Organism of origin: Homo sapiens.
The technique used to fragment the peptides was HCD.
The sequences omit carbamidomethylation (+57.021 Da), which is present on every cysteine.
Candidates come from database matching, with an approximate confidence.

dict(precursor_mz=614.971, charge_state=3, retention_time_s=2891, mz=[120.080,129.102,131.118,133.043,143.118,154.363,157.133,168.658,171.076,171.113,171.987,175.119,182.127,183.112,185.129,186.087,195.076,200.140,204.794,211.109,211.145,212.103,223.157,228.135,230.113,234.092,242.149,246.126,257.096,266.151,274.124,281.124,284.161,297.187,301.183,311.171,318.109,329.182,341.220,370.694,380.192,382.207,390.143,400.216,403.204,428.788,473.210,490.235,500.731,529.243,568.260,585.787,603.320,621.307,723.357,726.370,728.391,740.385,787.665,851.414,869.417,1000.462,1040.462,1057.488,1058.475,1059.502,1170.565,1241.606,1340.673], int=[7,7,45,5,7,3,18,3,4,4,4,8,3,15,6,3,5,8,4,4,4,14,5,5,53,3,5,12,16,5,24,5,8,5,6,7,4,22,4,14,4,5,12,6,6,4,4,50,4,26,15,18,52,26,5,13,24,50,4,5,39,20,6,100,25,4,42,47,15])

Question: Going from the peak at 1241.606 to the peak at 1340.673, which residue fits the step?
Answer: Peak-to-peak difference 99.067; matches valine (V), residue mass 99.068.

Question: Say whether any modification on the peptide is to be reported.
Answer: No reportable modification.

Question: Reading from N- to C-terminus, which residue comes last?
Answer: Arginine, written R.

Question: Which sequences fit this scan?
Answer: {"LCTQVALGMEHLSNNR": "very strong"}

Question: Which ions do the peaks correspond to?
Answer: 133.043 = immonium C(cam); 143.118 = internal VA-CO; 157.133 = internal AL-CO; 171.113 = internal VA; 175.119 = y1; 185.129 = internal AL; 200.140 = internal QV-CO; 212.103 = internal TQ-H2O; 228.135 = internal QV; 230.113 = internal TQ; 242.149 = internal ALG; 246.126 = a2; 274.124 = b2; 311.171 = internal TQV-H2O; 318.109 = internal GME; 329.182 = internal TQV; 341.220 = internal VALG; 370.694 = y6^2+; 380.192 = internal EHL; 390.143 = internal CTQ; 400.216 = internal TQVA; 403.204 = y3; 473.210 = y4-NH3; 490.235 = y4; 500.731 = y8^2+; 529.243 = y9^2+; 585.787 = y10^2+; 603.320 = y5; 621.307 = y11^2+; 723.357 = y6-NH3; 740.385 = y6; 851.414 = y7-H2O; 869.417 = y7; 1000.462 = y8; 1040.462 = y9-NH3; 1057.488 = y9; 1170.565 = y10; 1241.606 = y11; 1340.673 = y12

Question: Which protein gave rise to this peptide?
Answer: Inactive tyrosine-protein kinase 7 (PTK7, Q13308), residues 910 to 925.

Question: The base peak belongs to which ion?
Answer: m/z: 1057.488 | Ion: y9 | Description: the last 9 residues (GMEHLSNNR), charge 1+

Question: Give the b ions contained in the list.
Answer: b2.